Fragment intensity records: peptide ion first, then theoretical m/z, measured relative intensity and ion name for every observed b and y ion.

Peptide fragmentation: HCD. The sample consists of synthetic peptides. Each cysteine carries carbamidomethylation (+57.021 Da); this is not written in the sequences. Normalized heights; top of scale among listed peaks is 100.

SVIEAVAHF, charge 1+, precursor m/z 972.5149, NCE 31
187.108 9 b2
300.192 12 b3
303.145 100 y2
374.182 68 y3
429.234 23 b4
473.251 21 y4
500.271 63 b5
544.288 17 y5
599.340 31 b6
670.377 21 b7
807.436 20 b8

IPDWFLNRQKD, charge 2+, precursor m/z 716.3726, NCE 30
134.045 3 y1
211.144 5 b2
262.140 6 y2
326.171 12 b3
512.250 4 b4
546.299 5 y4
553.791 20 y8++
611.304 10 y9++
649.854 11 b10++
659.319 5 b5
659.831 100 y10++
660.342 68 y5
773.426 17 y6
920.495 22 y7
1106.574 14 y8
1221.601 15 y9
1318.654 8 y10

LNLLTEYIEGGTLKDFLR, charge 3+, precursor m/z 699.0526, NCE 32
175.119 6 y1
228.134 100 b2
288.203 2 y2
339.700 1 y5++
341.218 40 b3
396.242 1 y6++
435.271 14 y3
446.766 1 y7++
454.302 2 b4
475.277 1 y8++
503.788 7 y9++
550.298 8 y4
555.350 1 b5
568.309 12 y10++
624.851 15 y11++
678.393 6 y5
684.393 1 b6
706.383 25 y12++
770.904 17 y13++
791.477 5 y6
821.428 55 y14++
847.456 1 b7
877.970 28 y15++
892.525 3 y7
934.512 15 y16++
949.547 7 y8
991.533 5 y17++
1006.568 27 y9
1135.611 29 y10
1248.695 12 y11
1411.758 5 y12
1540.801 1 y13
1641.848 2 y14
1754.932 1 y15

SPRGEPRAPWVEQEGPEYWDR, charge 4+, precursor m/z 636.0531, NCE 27
175.119 12 y1
185.092 1 b2
238.616 1 y3++
290.146 9 y2
320.148 3 y4++
341.193 1 b3
378.865 5 b10+++
390.709 2 b7++
411.888 1 b11+++
426.228 4 b8++
433.196 57 y6++
454.902 5 b12+++
461.706 21 y7++
474.754 2 b9++
476.225 30 y3
526.228 2 y8++
527.257 10 b5
559.609 1 b15+++
567.794 46 b10++
590.257 1 y9++
617.328 100 b11++
639.289 44 y4
681.849 98 b12++
745.879 60 b13++
768.331 19 y5
810.400 41 b14++
838.911 63 b15++
865.384 40 y6
922.405 33 y7
951.958 10 b17++
1051.448 12 y8
1179.506 3 y9
1308.549 1 y10

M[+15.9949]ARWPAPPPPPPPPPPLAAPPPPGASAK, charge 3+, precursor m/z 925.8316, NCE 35
147.113 10 y1
365.179 12 b6++
413.705 67 b7++
462.231 78 b8++
510.758 79 b9++
559.284 41 b10++
607.811 16 b11++
627.346 39 y7
635.861 34 y14++
656.337 15 b12++
684.388 39 y15++
724.399 27 y8
729.350 56 b6
732.914 54 y16++
781.440 32 y17++
821.452 100 y9
826.403 6 b7
829.967 21 y18++
892.489 10 y10
923.456 7 b8
1020.508 11 b9
1117.561 7 b10
1173.663 9 y13
1270.715 15 y14
1367.768 28 y15
1464.821 20 y16
1561.874 10 y17

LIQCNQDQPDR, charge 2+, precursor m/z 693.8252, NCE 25
175.119 15 y1
227.175 26 b2
290.146 5 y2
355.234 20 b3
387.199 86 y3
515.257 24 y4
515.265 24 b4
580.741 100 y9++
630.284 21 y5
637.283 17 y10++
757.366 7 b6
758.343 15 y6
872.386 29 y7
872.393 29 b7
1000.452 16 b8
1032.416 52 y8
1160.475 45 y9

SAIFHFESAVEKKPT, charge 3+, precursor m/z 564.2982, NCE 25
120.066 1 y1
159.076 25 b2
217.118 25 y2
237.158 2 y4++
272.160 22 b3
301.679 4 y5++
345.213 8 y3
351.213 15 y6++
386.732 5 y7++
416.703 3 b7++
419.229 3 b4
430.248 12 y8++
460.219 3 b8++
473.308 9 y4
494.769 3 y9++
495.738 5 b9++
545.272 4 b10++
556.288 6 b5
568.303 19 y10++
602.351 22 y5
609.793 1 b11++
636.833 52 y11++
701.419 8 y6
703.356 2 b6
710.367 100 y12++
737.888 9 b13++
766.909 52 y13++
772.456 2 y7
802.428 4 y14++
832.399 7 b7
859.488 3 y8
919.431 6 b8
988.531 1 y9
990.468 12 b9
1089.536 4 b10
1135.599 3 y10
1218.579 2 b11

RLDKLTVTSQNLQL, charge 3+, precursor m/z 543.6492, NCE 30
132.102 27 y1
260.160 16 y2
270.192 2 b2
313.703 1 b5++
364.227 2 b6++
373.245 1 y3
385.219 6 b3
413.761 4 b7++
464.285 6 b8++
507.801 10 b9++
513.314 4 b4
571.830 33 b10++
615.346 5 y5
626.398 4 b5
628.852 100 b11++
685.394 23 b12++
727.446 3 b6
749.423 5 b13++
826.515 5 b7
927.562 2 b8
1014.594 1 b9
1142.653 1 b10
1256.696 1 b11

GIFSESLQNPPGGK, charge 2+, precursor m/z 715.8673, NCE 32
147.113 16 y1
171.113 15 b2
204.134 7 y2
261.156 6 y3
318.181 8 b3
358.208 23 y4
405.213 3 b4
455.261 100 y5
569.304 21 y6
697.363 13 y7
810.447 11 y8
897.479 24 y9
1026.521 11 y10
1113.553 15 y11
1260.622 5 y12

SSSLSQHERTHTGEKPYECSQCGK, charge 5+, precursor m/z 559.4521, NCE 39
147.113 33 y1
175.071 83 b2
204.134 54 y2
364.165 100 y3
364.172 100 b7++
370.147 5 y6++
375.187 5 b4
492.223 20 y4
564.726 41 y9++
579.255 59 y5
628.774 14 y10++
689.639 6 y17+++
721.806 8 y12++
735.325 35 y18+++
739.286 74 y6
772.329 29 y13++
807.022 26 y20+++
868.329 57 y7
1031.392 37 y8
1128.445 88 y9

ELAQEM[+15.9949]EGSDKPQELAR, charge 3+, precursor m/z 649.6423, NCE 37
175.119 15 y1
243.134 18 b2
246.156 9 y2
314.171 3 b3
357.201 12 y6++
359.240 12 y3
421.248 12 y7++
442.230 2 b4
478.762 2 y8++
488.283 10 y4
522.278 4 y9++
550.788 18 y10++
571.272 2 b5
615.310 10 y11++
616.341 15 y5
688.827 8 y12++
713.394 100 y6
753.349 9 y13++
817.378 4 y14++
841.489 20 y7
852.896 6 y15++
956.516 9 y8
1043.548 7 y9
1100.569 12 y10
1229.612 9 y11

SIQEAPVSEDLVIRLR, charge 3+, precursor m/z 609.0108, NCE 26
175.119 2 y1
201.123 14 b2
288.203 1 y2
329.182 7 b3
385.274 3 y6++
442.787 2 y7++
458.225 5 b4
507.309 1 y8++
529.262 3 b5
550.825 11 y9++
600.359 3 y10++
648.885 73 y11++
684.404 42 y12++
748.925 65 y13++
769.541 2 y6
812.954 100 y14++

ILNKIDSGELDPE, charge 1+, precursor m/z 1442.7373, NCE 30
227.175 8 b2
245.113 7 y2
341.218 15 b3
469.313 24 b4
582.397 49 b5
697.424 37 b6
784.456 11 b7
841.478 5 b8
970.520 26 b9
1083.604 20 b10
1198.631 100 b11
1216.569 6 y11

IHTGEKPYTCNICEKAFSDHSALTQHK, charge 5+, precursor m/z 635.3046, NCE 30
147.113 22 y1
251.150 100 b2
284.172 20 y2
352.198 14 b3
382.208 3 b7++
392.719 3 y7++
461.249 14 y8++
513.278 23 y4
538.262 5 b5
562.278 3 y10++
594.279 5 b10++
611.287 11 b15+++
626.362 20 y5
651.301 9 b11++
666.357 8 b6
671.331 25 y12++
697.399 28 y6
707.843 5 b12++
715.998 3 y18+++
735.378 9 y13++
749.681 11 y19+++
784.431 40 y7
799.900 12 y14++
836.386 25 y21+++
879.915 14 y15++
993.479 5 y17++